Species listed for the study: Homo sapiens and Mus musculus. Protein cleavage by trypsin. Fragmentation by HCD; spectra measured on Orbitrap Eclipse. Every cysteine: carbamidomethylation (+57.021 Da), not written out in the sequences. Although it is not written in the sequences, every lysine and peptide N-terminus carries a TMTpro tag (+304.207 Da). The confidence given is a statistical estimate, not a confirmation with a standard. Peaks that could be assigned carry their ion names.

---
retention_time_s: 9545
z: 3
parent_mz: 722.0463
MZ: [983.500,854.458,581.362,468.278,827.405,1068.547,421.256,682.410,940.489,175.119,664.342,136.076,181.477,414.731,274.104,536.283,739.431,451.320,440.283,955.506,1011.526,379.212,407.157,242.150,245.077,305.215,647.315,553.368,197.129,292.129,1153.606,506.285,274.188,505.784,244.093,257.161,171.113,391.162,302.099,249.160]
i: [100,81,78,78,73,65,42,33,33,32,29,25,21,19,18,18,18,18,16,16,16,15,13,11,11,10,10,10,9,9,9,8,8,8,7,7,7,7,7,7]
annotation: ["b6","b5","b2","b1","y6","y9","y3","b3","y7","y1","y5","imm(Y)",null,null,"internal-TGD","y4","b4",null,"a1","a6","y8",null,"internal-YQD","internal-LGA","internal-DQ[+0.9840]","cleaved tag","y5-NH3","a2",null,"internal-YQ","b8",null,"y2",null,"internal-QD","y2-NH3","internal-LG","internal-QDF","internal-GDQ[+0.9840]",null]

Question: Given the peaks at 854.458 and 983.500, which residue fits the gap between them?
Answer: A residue mass of 129.043, that of glutamine (Q) with deamidation, matches the observed gap of 129.042.

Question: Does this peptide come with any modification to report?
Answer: Yes. To be listed: deamidation on Q6.

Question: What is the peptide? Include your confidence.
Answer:
1. YITGDQ[+0.9840]LGALYQDFVR (high)

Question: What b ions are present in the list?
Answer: b1, b2, b3, b4, b5, b6 and b8.